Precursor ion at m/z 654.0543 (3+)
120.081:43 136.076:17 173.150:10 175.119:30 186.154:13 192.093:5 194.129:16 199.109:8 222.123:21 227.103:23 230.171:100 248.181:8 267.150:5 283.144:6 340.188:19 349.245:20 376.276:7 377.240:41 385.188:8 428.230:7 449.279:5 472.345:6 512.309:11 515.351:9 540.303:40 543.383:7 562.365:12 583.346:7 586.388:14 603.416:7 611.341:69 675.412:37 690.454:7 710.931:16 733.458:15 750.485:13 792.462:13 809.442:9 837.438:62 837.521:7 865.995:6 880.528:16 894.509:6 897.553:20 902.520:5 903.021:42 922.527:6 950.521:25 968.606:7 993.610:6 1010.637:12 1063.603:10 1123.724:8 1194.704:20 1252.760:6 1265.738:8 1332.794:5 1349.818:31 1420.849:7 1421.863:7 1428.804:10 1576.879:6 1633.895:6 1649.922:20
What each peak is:
y1 +R: 175.119
y3 +AK(tmt): 603.416
y4 +F: 750.485
y5 +F: 897.553
y5(2+): 449.279
y6 +L: 1010.637
y7 +L: 1123.724
y7(2+): 562.365
y8 +E: 1252.760
y9 +P: 1349.818
y9(2+): 675.412
y10 +A: 1420.849
y10(2+): 710.931
y11(2+) +Y: 792.462
b1 +(tmt)-F: 377.240
b2 +Y: 540.303
b3 +A: 611.341
b5 +PE: 837.438
b6 +L: 950.521
b7 +L: 1063.603
y2-NH3: 515.351
y3-NH3: 586.388
y4-NH3: 733.458
y5-NH3: 880.528
y6-NH3: 993.610
y9-NH3: 1332.794
a1: 349.245
a2: 512.309
a3: 583.346
a5: 809.442
a6: 922.527
internal PE-CO: 199.109
internal PE: 227.103
internal PEL: 340.188
imm F: 120.081
imm Y: 136.076
tag ion: 230.171
y10 M+1: 1421.863
Putative IDs:
1. (tmt)-FYAPELLFFAK(tmt)R (0.99)
Calculated mass: 1959.1388 Da
Mass error: +1.2 ppm
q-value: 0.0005
Taxon: Homo sapiens
Termini: one end was not made by the enzyme

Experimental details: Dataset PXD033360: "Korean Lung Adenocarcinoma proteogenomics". Source species: Homo sapiens. Proteins were cut into peptides with trypsin. Precursors were fragmented using HCD; instrument: Q Exactive.